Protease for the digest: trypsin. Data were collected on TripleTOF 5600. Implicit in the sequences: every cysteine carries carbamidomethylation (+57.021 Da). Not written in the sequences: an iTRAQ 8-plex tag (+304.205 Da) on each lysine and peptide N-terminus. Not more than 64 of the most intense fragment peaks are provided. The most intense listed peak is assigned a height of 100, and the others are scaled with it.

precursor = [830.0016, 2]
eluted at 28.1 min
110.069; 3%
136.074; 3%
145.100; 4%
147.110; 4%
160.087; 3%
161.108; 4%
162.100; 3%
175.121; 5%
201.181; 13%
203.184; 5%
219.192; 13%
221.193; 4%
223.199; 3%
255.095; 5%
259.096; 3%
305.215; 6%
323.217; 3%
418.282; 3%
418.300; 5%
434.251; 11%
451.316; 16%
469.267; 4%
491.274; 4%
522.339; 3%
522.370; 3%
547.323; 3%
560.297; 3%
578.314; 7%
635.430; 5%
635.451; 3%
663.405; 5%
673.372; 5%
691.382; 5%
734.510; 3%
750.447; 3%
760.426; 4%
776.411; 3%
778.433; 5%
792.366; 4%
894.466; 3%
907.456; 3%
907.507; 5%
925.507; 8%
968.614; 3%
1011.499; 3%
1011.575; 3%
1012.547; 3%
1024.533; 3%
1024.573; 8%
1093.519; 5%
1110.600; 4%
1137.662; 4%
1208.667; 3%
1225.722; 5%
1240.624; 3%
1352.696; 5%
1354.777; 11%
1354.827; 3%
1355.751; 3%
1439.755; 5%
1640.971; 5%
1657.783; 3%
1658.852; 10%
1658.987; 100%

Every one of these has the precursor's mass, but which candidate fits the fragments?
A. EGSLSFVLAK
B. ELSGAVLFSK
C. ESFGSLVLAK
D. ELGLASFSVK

The peptide is EGSLSFVLAK (A). Matches (b and y ions) = 14 for A, 6 for B, 9 for C and 4 for D.

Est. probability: 0.99
Fragment annotation:
prec 1658.987
y1 451.316
b1 434.251
b7 1024.573
b6 925.507
b3 578.314
y9 1225.722
b4-18 673.372
b5 778.433
y3 635.430
b4 691.382
b8 1137.662
b5-18 760.426
b2 491.274
y4 734.510
y6 968.614
b3-18 560.297
b9 1208.667